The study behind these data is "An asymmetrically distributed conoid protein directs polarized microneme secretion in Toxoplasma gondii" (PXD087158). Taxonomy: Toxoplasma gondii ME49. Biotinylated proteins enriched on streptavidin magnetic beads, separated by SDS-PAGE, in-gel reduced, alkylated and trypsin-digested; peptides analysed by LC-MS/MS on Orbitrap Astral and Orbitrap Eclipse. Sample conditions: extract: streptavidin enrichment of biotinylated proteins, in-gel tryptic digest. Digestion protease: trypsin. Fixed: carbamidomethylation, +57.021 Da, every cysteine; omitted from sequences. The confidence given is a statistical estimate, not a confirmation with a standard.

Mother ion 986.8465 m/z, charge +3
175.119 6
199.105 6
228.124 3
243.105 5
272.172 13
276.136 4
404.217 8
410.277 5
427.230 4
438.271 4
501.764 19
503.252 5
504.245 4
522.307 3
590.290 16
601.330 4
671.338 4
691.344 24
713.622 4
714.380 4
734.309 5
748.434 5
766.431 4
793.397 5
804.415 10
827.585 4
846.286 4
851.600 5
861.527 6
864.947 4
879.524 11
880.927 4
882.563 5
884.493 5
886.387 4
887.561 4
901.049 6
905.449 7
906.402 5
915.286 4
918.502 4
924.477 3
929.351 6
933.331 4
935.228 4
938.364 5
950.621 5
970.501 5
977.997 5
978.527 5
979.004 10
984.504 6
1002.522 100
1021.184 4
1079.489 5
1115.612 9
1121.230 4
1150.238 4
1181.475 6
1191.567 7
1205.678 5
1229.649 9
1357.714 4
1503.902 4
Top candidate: GLGPLTGGILGSSLSGSM[Oxidation]QNLPTLTGEQTR
Posterior probability: 0.90
Other candidates: n/a
Modifications: oxidation on M18 | Theoretical neutral mass: 2957.5128 Da | Mass error: +1.6 ppm | Protein match: Transmembrane protein (TGME49_311230, A0A125YPQ0) | Residues: 3824-3853 | Measured neutral mass: 2957.518 Da | Stretches of unproven order: G1-L5, T6-I9, G11-M18, P22-T23, G26-E27, Q28-T29
Assigned peaks: 175.119 y1; 404.217 y3; 410.277 a5; 438.271 b5; 501.764 y9++; 590.290 y5; 691.344 y6; 748.434 b9-H2O; 766.431 b9; 804.415 y7; 861.527 b10-H2O; 879.524 b10; 984.504 y9-H2O; 1002.522 y9; 1115.612 y10; 1205.678 b14-H2O; 1229.649 y11; 1357.714 y12